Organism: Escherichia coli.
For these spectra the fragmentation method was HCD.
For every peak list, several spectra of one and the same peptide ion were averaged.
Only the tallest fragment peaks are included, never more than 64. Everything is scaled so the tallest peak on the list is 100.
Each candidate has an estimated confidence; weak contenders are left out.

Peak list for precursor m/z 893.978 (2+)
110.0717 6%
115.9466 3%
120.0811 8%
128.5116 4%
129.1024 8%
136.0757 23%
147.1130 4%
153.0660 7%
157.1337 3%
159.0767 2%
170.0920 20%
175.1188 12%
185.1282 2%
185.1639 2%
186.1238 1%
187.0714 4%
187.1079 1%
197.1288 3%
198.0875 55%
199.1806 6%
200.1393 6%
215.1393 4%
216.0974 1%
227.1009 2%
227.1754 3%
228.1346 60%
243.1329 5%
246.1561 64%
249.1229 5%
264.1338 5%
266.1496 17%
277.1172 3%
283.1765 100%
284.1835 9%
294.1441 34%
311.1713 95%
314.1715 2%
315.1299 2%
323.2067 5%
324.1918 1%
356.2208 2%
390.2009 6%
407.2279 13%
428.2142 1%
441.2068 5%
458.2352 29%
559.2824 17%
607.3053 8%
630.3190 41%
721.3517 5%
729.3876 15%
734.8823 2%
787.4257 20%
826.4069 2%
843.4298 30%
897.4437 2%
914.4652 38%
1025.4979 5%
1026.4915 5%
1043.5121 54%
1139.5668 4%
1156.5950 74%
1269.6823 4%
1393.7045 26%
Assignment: KKM(ox)NIIEANVATPDAR (99%)
Theoretical neutral mass: 1785.9407 Da | Explained intensity: 41% | Bonds covered: 11 of 15 | Order not shown by the fragments: K1-N4, P13-D14
Matched peaks: [(1156.5950, "y11+"), (246.1561, "y2+"), (1043.5121, "y10+"), (630.3190, "y6+"), (914.4652, "y9+"), (843.4298, "y8+"), (458.2352, "y4+"), (559.2824, "y5+"), (729.3876, "y7+"), (175.1188, "y1+"), (1026.4915, "y10-NH3+"), (1025.4979, "y10-H2O+"), (441.2068, "y4-NH3+"), (1269.6823, "y12+"), (1139.5668, "y11-NH3+"), (315.1299, "int. EAN"), (314.1715, "int. IEA"), (826.4069, "y8-NH3+"), (356.2208, "int. IIE"), (897.4437, "y9-NH3+"), (428.2142, "int. IEAN")]